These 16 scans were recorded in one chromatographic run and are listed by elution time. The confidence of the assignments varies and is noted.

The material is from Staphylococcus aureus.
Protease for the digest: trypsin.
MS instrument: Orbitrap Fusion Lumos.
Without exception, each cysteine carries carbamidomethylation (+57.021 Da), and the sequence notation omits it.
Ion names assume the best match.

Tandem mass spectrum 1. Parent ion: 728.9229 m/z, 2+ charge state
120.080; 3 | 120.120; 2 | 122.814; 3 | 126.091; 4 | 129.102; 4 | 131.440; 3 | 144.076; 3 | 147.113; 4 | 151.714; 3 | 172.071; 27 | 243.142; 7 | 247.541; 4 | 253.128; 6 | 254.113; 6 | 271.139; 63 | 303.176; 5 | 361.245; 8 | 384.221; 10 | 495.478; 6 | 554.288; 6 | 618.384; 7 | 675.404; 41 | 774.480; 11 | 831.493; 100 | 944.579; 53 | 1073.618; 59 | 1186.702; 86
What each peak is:
immonium K(ac)-NH3	126.091
y1-H2O	129.102
a2	144.076
y1	147.113
b2	172.071
a3	243.142
b3-H2O	253.128
b3-NH3	254.113
b3	271.139
y3	361.245
b4	384.221
y5	618.384
y6	675.404
y7	774.480
y8	831.493
y9	944.579
y10	1073.618
y11	1186.702
Peptide: NGVIELGVGSK(ac)TIK
Confidence: good, 90%
Mods: acetylation on K11
Calculated mass: 1455.8297 Da
Cleavages seen: 10 of 13
Precursor neutral mass: 1455.831 Da

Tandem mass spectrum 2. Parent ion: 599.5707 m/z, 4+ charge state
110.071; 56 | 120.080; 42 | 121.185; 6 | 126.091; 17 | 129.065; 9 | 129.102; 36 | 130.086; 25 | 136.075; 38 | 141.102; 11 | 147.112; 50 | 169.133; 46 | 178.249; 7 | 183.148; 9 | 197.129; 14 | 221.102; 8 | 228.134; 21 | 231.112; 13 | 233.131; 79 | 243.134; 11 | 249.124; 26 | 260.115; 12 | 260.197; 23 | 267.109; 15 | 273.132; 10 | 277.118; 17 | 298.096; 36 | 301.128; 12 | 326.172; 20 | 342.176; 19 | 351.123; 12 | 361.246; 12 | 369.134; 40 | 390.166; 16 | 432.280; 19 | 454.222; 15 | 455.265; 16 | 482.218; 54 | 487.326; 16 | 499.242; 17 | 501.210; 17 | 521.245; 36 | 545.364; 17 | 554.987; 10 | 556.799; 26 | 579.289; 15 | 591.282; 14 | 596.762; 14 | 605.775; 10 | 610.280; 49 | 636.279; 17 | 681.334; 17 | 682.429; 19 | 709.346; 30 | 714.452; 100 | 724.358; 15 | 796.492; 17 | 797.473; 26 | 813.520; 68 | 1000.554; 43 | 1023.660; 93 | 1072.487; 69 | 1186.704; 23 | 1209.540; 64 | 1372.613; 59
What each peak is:
immonium H	110.071
immonium K(ac)-NH3	126.091
y1-H2O	129.102
y1-NH3	130.086
immonium Y	136.075
y1	147.112
int. QV	228.134
y2	260.197
int. EH	267.109
int. HY-CO	273.132
b2	298.096
int. HY	301.128
int. GK(ac)N	342.176
b3-H2O	351.123
b3	369.134
a4	454.222
int. GK(ac)NL	455.265
b4	482.218
y4	487.326
int. YAEH	501.210
b10-NH3++	596.762
b5	610.280
b6	709.346
y6	714.452
y7-NH3	796.492
y7	813.520
y9	1023.660
b9	1072.487
y10	1186.704
b10	1209.540
b11	1372.613
Peptide: HCALQVYAEHYPIVGK(ac)NLLK
Confidence: good, 90%
Mods: acetylation on K16
Calculated mass: 2394.2518 Da
Cleavages seen: 13 of 19
Precursor neutral mass: 2394.254 Da

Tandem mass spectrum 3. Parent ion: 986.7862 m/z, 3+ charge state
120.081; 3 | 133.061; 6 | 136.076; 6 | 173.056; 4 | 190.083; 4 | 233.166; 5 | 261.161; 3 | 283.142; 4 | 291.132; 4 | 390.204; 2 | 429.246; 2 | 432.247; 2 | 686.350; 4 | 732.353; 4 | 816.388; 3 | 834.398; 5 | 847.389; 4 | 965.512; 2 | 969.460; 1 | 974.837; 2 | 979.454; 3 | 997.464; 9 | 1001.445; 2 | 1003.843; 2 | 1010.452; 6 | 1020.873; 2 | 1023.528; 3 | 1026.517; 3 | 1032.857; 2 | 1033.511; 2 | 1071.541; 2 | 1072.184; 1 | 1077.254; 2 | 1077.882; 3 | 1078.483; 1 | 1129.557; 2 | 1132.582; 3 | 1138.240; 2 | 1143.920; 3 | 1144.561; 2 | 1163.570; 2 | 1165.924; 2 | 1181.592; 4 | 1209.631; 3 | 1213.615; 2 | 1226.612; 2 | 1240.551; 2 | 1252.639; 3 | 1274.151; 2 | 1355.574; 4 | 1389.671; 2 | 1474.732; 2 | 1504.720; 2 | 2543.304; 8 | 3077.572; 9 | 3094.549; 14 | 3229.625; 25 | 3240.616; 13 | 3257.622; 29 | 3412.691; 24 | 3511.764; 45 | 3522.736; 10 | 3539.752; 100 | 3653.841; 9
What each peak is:
immonium F	120.081
immonium Y	136.076
a2	233.166
b2	261.161
b3	390.204
y4	432.247
y7	732.353
y8	847.389
b8-H2O	965.512
y9	1010.452
b10	1226.612
y11	1240.551
y12	1355.574
b11	1389.671
Peptide: FLELELTHENYNVDTEYDGQDGLDK selected as M+1
Confidence: good, 90%
Mods: none
Calculated mass: 2956.3250 Da
Cleavages seen: 10 of 24
Precursor neutral mass: 2957.337 Da (M+1 peak)

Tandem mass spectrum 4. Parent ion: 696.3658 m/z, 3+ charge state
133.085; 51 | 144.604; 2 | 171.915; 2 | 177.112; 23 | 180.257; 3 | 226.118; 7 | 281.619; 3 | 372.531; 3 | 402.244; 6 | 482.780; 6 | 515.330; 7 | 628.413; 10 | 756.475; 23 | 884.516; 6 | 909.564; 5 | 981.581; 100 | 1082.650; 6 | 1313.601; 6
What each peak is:
y2++	144.604
int. PQ	226.118
y3	402.244
y8-NH3++	482.780
y4	515.330
y5	628.413
y6	756.475
y7	884.516
y8	981.581
y9	1082.650
b12-H2O	1313.601
Peptide: MSIQDTESITPQQLINIR
Confidence: good, 90%
Mods: none
Calculated mass: 2086.0729 Da
Cleavages seen: 8 of 17
Precursor neutral mass: 2086.076 Da

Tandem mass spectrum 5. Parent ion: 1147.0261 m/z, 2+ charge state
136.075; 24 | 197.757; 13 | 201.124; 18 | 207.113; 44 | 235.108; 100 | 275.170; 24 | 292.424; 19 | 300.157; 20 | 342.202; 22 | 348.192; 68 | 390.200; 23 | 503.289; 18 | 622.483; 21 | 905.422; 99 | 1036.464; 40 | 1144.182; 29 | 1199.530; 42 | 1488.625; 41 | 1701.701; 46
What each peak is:
immonium Y	136.075
y2-NH3	201.124
a2	207.113
b2	235.108
y3	275.170
int. LID	342.202
b3	348.192
y4	390.200
y5	503.289
y9	905.422
y10	1036.464
y11	1199.530
y14	1488.625
Peptide: AYLIDLDGTMYMGTDEIDGAK selected as M+1
Confidence: good, 90%
Mods: none
Calculated mass: 2291.0338 Da
Cleavages seen: 9 of 20
Precursor neutral mass: 2292.038 Da (M+1 peak)

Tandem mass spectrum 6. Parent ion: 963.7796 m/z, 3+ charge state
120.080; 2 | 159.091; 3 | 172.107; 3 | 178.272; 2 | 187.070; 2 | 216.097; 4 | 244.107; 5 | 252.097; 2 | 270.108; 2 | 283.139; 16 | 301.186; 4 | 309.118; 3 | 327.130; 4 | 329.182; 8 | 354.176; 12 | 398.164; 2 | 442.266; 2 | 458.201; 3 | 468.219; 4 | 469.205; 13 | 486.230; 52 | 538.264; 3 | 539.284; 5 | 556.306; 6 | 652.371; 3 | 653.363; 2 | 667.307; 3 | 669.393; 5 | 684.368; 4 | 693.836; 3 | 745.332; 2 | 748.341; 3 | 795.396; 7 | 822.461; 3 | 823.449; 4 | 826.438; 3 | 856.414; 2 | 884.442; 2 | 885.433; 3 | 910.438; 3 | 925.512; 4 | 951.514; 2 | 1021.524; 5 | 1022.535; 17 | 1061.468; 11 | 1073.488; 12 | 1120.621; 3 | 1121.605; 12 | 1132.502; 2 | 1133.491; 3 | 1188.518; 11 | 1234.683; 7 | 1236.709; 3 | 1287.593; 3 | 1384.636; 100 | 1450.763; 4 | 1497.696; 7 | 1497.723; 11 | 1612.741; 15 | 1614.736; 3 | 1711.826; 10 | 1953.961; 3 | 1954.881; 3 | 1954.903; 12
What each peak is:
immonium F	120.080
immonium W	159.091
b2	187.070
int. GTG	216.097
int. GW	244.107
b3-H2O	270.108
b4-H2O	327.130
b5-H2O	398.164
int. GWVD	458.201
y4	538.264
y5	667.307
y6	795.396
y14++	856.414
y7	910.438
y8	1073.488
y9	1188.518
y10	1287.593
y11	1384.636
y12	1497.723
y13	1612.741
y14	1711.826
y16	1954.903
Peptide: EGTGAGSDFLGWVDLPVDYDKEEFSR
Confidence: firm, 99%
Mods: none
Calculated mass: 2888.3141 Da
Cleavages seen: 13 of 25
Precursor neutral mass: 2888.317 Da

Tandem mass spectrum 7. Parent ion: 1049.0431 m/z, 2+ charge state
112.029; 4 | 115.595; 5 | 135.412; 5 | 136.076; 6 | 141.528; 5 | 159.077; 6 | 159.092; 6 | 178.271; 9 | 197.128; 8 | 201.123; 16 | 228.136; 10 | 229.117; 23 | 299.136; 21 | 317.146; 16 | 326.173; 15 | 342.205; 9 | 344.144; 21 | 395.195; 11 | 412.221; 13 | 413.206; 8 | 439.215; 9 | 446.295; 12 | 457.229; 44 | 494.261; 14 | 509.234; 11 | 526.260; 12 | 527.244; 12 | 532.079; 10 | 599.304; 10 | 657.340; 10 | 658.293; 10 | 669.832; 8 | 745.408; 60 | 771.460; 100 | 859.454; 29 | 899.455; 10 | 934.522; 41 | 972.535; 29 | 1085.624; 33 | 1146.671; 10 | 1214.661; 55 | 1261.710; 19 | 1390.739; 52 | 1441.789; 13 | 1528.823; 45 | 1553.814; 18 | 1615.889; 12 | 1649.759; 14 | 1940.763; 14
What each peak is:
immonium Y	136.076
b2	159.077
b4-H2O	299.136
b4	317.146
int. PVE	326.173
int. EDV	344.144
b5-H2O	412.221
int. PVES	413.206
y4	446.295
int. EDVL	457.229
b6-H2O	526.260
b6-NH3	527.244
y7	771.460
y8	934.522
y10	1146.671
y11	1261.710
y12	1390.739
y13	1553.814
Peptide: SAGTLNYEDVLYPVESVLK
Confidence: firm, 99%
Mods: none
Calculated mass: 2096.0678 Da
Cleavages seen: 9 of 18
Precursor neutral mass: 2096.072 Da

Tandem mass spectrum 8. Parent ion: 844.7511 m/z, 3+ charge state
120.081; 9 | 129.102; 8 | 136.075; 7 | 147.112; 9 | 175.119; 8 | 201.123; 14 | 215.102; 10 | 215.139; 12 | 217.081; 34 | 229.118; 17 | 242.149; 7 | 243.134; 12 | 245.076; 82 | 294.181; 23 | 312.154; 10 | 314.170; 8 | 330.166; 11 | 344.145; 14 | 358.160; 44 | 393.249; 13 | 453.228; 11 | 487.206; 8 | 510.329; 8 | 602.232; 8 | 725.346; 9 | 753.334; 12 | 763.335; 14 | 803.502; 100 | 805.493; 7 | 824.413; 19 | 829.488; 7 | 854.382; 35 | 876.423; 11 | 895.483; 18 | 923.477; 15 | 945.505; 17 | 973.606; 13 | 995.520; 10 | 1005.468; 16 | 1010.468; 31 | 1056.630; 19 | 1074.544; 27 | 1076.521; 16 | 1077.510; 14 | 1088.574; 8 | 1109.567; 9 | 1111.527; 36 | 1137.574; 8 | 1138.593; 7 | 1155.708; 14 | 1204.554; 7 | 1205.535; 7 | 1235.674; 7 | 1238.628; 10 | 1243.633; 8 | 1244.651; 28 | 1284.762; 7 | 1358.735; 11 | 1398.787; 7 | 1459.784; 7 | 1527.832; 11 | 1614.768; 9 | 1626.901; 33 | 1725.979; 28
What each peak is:
immonium F	120.081
immonium Y	136.075
y1	175.119
b3	242.149
y3	453.228
y6	753.334
y7	854.382
y9	1010.468
b10-H2O	1074.544
y10	1111.527
Peptide: AGLFLAMQYPSEITGVTNADFMR
Confidence: good, 90%
Mods: none
Calculated mass: 2531.2189 Da
Cleavages seen: 7 of 22
Precursor neutral mass: 2531.231 Da

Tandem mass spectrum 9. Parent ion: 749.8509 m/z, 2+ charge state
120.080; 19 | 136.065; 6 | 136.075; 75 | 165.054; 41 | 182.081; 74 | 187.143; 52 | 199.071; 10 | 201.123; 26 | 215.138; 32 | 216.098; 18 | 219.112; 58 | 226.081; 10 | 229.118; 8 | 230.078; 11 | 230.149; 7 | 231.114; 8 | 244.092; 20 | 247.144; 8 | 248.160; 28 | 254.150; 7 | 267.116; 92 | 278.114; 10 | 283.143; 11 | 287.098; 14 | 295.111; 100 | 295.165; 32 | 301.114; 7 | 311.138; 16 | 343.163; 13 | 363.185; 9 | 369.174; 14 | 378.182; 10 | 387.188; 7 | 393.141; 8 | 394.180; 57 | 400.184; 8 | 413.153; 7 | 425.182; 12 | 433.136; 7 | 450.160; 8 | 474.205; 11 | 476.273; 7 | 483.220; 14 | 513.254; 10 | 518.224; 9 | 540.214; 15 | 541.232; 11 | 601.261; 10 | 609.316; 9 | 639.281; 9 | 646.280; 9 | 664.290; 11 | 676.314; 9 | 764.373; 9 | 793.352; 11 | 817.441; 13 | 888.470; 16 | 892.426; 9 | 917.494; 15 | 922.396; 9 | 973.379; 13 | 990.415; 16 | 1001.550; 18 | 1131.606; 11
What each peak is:
immonium F	120.080
immonium Y	136.075
y1	182.081
a2	267.116
int. NDG	287.098
b2	295.111
y2	295.165
int. MVF	378.182
int. DGLT	387.188
int. YND	393.141
b3	394.180
int. NDGL	400.184
int. FYN	425.182
int. YNDG	450.160
b8-NH3	973.379
Peptide: YMVFYNDGLTLY
Confidence: fair, 75%
Precursor neutral mass: 1497.687 Da

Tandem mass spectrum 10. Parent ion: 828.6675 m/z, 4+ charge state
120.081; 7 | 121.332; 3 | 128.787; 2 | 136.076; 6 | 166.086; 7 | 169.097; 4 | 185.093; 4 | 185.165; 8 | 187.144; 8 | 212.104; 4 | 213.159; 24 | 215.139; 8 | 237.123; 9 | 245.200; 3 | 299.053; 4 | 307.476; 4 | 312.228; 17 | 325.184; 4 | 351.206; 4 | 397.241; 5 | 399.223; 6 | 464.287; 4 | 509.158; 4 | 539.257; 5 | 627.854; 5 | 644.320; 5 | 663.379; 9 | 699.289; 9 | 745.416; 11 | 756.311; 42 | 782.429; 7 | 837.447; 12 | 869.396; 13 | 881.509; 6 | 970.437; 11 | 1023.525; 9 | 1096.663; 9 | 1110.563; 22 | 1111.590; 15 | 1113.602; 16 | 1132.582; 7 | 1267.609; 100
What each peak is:
immonium Y	136.076
int. PS	185.093
a2	185.165
int. LT-CO	187.144
b2	213.159
int. LT	215.139
b3	312.228
int. PSLT	399.223
y5	539.257
y6	699.289
y7	756.311
y8	869.396
b9	881.509
y9	970.437
y12	1267.609
Peptide: VLVNTPSAVGGIGDMYNELIPSLTLGCGSYGR selected as M+1
Confidence: good, 90%
Mods: only the fixed ones
Calculated mass: 3309.6373 Da
Cleavages seen: 9 of 31
Precursor neutral mass: 3310.641 Da (M+1 peak)

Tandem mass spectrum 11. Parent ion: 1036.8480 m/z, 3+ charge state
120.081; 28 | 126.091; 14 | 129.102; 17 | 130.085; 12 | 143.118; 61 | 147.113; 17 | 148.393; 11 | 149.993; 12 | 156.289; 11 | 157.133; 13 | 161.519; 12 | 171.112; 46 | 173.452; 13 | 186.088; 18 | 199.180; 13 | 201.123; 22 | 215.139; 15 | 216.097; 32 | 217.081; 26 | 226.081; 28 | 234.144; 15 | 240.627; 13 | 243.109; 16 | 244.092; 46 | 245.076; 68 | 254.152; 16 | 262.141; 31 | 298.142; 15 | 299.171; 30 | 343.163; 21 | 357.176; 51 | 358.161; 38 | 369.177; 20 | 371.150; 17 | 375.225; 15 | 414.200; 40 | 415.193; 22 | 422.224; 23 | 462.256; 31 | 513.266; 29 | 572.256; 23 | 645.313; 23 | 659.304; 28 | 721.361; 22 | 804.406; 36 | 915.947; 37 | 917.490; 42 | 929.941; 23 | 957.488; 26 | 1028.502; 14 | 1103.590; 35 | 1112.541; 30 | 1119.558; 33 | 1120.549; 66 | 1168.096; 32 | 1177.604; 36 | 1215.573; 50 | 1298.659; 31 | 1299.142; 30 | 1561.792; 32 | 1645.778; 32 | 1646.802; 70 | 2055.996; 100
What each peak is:
immonium F	120.081
y1-H2O	129.102
y1-NH3	130.085
a2	143.118
y1	147.113
b2	171.112
y2	262.141
int. VEN	343.163
int. NEI	357.176
y3	375.225
b4	414.200
y4	462.256
b5	513.266
y7	804.406
y8	917.490
y18++	1028.502
y10	1103.590
y20++	1120.549
y21-H2O++	1168.096
y23++	1298.659
y18	2055.996
Peptide: AVENVNEIIAPEIIEGEFSVLDQVSIDK and a calcium ion in place of two protons (+37.947 Da), position not fixed by the fragments
Confidence: tentative, 40%
Precursor neutral mass: 3107.522 Da

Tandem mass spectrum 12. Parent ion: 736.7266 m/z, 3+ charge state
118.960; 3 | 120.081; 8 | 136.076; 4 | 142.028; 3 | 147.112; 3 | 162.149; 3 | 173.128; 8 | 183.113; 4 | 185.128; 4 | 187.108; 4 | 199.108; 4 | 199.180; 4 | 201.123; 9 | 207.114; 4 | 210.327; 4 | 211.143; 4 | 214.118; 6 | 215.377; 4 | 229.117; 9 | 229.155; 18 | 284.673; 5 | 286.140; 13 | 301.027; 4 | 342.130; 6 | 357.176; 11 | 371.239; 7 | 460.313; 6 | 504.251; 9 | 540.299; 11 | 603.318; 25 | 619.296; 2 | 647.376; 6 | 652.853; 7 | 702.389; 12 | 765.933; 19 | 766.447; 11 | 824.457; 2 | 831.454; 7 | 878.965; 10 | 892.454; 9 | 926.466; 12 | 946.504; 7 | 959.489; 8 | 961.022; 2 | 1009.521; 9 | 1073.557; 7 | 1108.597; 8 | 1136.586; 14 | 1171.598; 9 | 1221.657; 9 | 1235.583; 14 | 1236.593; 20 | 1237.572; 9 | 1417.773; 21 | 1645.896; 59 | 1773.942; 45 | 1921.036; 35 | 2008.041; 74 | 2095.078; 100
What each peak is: no assignments
Peptide: no reliable match
Precursor neutral mass: 2207.158 Da

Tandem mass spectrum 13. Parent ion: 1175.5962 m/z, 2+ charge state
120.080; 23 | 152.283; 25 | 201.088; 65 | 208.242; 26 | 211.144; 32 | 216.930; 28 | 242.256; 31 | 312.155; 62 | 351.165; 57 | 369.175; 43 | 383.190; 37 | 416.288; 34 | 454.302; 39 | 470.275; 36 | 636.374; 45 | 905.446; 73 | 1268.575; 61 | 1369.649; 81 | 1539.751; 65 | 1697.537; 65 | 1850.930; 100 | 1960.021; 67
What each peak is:
immonium F	120.080
b2	201.088
int. LP	211.144
b4-H2O	369.175
y7	905.446
y10	1268.575
y11	1369.649
y13	1539.751
y16	1850.930
Peptide: EAVSLPLTGITAYETFFDTFK
Confidence: good, 90%
Mods: none
Calculated mass: 2349.1780 Da
Cleavages seen: 6 of 20
Precursor neutral mass: 2349.178 Da

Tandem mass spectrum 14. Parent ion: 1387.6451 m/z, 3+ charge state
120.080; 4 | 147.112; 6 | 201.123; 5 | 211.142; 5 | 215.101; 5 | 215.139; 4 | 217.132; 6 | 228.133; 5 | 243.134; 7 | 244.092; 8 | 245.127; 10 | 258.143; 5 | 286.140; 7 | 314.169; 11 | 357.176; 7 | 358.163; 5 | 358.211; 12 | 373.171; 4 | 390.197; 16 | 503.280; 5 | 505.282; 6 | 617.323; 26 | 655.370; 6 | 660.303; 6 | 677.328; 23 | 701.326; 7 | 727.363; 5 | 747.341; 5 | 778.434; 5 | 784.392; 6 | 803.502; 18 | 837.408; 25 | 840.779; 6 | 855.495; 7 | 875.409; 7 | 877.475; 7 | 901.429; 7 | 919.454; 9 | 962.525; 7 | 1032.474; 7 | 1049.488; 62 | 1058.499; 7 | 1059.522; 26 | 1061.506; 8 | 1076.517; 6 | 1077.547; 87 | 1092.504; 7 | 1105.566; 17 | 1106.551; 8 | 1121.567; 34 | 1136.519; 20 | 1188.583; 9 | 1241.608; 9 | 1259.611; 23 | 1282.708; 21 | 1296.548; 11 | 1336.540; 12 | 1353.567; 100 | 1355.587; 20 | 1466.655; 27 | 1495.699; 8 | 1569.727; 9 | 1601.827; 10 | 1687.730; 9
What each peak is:
immonium F	120.080
y1	147.112
int. SL	201.123
int. TI	215.139
int. PF-CO	217.132
int. NI	228.133
int. LE	243.134
int. NE	244.092
int. PF	245.127
y2-H2O	258.143
int. LDG	286.140
int. LEA	314.169
int. INE	357.176
int. DLE	358.163
int. PFL	358.211
y3-NH3	373.171
y3	390.197
y4	503.280
int. PFLF	505.282
y5	617.323
int. PFLFGD	677.328
y7	837.408
b10	901.429
y9	1049.488
y10	1136.519
b14-H2O	1241.608
b14	1259.611
y11	1296.548
y12-NH3	1336.540
y12	1353.567
y13	1466.655
Peptide: IALDGAN(deam)GSTSSLAPFLFGDLEADTETIGCSPDGYNINEK
Confidence: fair, 75%
Precursor neutral mass: 4159.913 Da

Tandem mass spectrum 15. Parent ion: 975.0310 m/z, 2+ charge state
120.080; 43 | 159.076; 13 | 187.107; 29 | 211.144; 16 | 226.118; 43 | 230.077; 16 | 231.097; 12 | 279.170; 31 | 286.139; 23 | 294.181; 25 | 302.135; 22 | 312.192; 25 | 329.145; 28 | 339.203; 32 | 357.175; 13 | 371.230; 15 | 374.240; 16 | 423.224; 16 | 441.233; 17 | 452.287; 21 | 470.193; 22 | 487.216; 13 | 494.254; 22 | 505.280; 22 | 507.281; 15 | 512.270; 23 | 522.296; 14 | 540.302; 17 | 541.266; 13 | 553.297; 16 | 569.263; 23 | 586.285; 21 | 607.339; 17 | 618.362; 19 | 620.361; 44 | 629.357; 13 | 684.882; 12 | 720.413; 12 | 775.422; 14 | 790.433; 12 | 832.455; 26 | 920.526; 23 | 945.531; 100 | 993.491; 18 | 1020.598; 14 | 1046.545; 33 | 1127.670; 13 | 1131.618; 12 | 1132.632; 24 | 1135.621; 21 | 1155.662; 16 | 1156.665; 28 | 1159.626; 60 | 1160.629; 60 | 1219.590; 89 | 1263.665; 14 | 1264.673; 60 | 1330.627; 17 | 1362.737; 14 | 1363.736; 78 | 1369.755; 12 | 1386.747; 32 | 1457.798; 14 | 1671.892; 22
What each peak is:
immonium F	120.080
a2	187.107
y2	279.170
y10-H2O++	540.302
b5	553.297
y7	790.433
b9	1046.545
b10	1159.626
b10 iso1	1160.629
b12	1369.755
Peptide: DVPQIIWHGLPLTEAFL
Confidence: tentative, 55%
Precursor neutral mass: 1948.047 Da

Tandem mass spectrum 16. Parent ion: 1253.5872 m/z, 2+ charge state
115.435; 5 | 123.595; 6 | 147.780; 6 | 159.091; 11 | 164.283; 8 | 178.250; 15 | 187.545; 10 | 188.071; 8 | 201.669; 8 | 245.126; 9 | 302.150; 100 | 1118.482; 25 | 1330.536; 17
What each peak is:
immonium W	159.091
int. FP	245.126
y2	302.150
b9	1118.482
b11	1330.536
Peptide: IEESDMYLHPDLDTWVIFPW
Confidence: tentative, 60%
Precursor neutral mass: 2505.160 Da